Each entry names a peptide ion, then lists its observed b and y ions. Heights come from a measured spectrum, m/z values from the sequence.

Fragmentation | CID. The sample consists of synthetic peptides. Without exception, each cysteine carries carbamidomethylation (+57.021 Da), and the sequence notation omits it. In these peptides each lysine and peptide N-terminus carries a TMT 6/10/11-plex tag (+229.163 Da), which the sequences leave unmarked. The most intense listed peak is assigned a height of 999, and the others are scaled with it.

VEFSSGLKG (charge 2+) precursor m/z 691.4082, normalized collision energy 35
```text
302.205/20 = y4++
329.239/290 = b1
433.297/240 = y2
458.281/559 = b2
546.381/80 = y3
603.403/210 = y4
605.350/310 = b3
653.892/999 = b8++
777.467/370 = y6
779.414/140 = b5
836.435/100 = b6
924.535/529 = y7
949.519/180 = b7
1053.578/579 = y8
```

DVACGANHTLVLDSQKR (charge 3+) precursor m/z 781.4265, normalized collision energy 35
```text
330.721/67 = y3++
345.197/400 = b1
374.237/999 = y4++
431.751/67 = y5++
444.266/200 = b2
488.293/33 = y6++
515.303/266 = b3
527.750/100 = b8++
532.377/599 = y2
537.827/67 = y7++
578.274/400 = b9++
594.369/166 = y8++
634.816/233 = b10++
644.893/200 = y9++
660.435/100 = y3
675.333/233 = b4
684.351/333 = b11++
713.422/300 = y10++
732.355/266 = b5
740.893/333 = b12++
747.467/433 = y4
770.444/400 = y11++
798.406/67 = b13++
803.392/233 = b6
805.962/67 = y12++
834.473/200 = y13++
862.494/133 = y5
905.951/133 = b15++
914.488/366 = y14++
917.435/233 = b7
950.007/333 = y15++
975.578/333 = y6
999.541/433 = y16++
1054.494/33 = b8
1074.647/133 = y7
1084.580/466 = b16++
1187.731/233 = y8
1288.779/166 = y9
1480.778/67 = b12
1595.805/166 = b13
```

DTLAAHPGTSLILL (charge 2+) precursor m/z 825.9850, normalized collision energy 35
```text
345.197/10 = b1
496.772/10 = b8++
547.296/30 = b9++
559.329/30 = b3
590.812/70 = b10++
630.366/60 = b4
647.354/310 = b11++
653.890/10 = y13++
701.403/160 = b5
703.896/999 = b12++
760.438/809 = b13++
813.508/120 = y8
838.462/260 = b6
950.567/20 = y9
1021.604/10 = y10
1092.641/10 = y11
1093.584/10 = b9
1306.773/10 = y13
```

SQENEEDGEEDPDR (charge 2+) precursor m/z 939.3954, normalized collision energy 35
```text
387.199/549 = y3
445.261/20 = b2
502.226/40 = y4
574.303/60 = b3
631.268/40 = y5
688.346/30 = b4
817.389/609 = b5
932.359/10 = y8
946.432/40 = b6
1061.458/689 = b7
1190.444/10 = y10
1247.522/80 = b9
1304.487/50 = y11
1376.565/100 = b10
1433.530/20 = y12
1491.592/999 = b11
1703.672/120 = b13
```

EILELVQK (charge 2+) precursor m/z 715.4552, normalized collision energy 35
```text
358.747/60 = y4++
359.213/859 = b1
376.276/579 = y1
472.297/839 = b2
504.334/999 = y2
585.381/979 = b3
603.403/929 = y3
827.508/979 = b5
845.529/729 = y5
926.576/869 = b6
958.613/839 = y6
1054.635/340 = b7
1071.698/589 = y7
```